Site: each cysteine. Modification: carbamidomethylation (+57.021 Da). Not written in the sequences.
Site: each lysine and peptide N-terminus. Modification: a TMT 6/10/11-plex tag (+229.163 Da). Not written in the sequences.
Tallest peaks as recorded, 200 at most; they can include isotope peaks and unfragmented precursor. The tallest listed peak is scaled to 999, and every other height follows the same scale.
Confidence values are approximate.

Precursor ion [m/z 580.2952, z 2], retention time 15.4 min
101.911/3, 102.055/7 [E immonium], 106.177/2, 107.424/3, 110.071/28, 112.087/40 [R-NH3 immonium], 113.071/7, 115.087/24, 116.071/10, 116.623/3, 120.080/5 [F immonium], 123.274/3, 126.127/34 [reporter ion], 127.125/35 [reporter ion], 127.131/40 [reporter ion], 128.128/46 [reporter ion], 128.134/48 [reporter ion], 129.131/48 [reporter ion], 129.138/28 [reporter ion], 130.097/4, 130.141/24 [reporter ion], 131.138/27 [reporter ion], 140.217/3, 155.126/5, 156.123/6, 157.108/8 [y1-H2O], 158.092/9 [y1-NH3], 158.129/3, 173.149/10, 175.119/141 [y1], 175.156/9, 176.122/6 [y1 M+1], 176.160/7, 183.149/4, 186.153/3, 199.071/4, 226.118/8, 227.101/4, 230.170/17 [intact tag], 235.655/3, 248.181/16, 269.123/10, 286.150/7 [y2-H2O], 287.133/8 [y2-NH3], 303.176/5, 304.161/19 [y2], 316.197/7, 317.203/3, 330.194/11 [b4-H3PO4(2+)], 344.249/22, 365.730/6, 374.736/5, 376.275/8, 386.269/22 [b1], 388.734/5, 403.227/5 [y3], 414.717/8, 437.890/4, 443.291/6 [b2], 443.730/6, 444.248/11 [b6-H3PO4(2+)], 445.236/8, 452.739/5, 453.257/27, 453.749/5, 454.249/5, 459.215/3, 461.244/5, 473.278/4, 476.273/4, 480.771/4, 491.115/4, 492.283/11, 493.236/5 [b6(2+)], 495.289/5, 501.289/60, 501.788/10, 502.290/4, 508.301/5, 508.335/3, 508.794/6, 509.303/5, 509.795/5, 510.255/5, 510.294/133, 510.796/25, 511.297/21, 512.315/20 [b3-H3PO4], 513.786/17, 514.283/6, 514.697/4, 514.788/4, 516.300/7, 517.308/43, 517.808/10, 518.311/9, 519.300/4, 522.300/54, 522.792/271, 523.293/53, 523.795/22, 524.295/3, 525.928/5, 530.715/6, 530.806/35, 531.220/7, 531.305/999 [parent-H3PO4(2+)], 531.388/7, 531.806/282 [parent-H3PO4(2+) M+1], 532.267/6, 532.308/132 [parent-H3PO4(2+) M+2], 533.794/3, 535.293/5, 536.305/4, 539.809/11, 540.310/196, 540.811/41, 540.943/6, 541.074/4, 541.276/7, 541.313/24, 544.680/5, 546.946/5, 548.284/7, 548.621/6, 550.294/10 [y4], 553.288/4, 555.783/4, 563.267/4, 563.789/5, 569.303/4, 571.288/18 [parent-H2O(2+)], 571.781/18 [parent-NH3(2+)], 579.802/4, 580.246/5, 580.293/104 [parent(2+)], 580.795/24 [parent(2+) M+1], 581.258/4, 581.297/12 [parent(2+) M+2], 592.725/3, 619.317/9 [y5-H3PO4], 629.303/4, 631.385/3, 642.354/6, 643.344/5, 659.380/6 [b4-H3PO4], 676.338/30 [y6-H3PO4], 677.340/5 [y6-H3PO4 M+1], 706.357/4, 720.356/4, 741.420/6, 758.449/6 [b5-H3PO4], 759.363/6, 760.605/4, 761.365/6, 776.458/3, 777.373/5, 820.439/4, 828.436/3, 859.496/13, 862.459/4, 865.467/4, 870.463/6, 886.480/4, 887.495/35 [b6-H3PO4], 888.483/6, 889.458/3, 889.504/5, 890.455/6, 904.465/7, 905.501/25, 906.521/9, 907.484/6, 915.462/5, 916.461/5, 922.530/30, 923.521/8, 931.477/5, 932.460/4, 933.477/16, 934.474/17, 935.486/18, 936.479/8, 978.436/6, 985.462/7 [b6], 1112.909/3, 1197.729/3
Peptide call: RGS(+79.97)FVER (0.99)
Modified residues: phosphorylation on S3
Chemical formula: C44[13C]4H80N14[15N]O16P
Calculated mass: 1158.5750 Da
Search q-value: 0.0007
Organism: Danio rerio
Precursor neutral mass: 1158.576 Da
Residues whose order the peaks leave open: none

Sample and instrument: The biological material was derived from Danio rerio. Recorded for this sample: material: liver; extract: IMAC phosphopeptide enrichment; tmt mix: wild type and elovl6 knockout livers. Proteolysis was carried out with trypsin. Precursors were fragmented using HCD; instrument: Q Exactive Plus.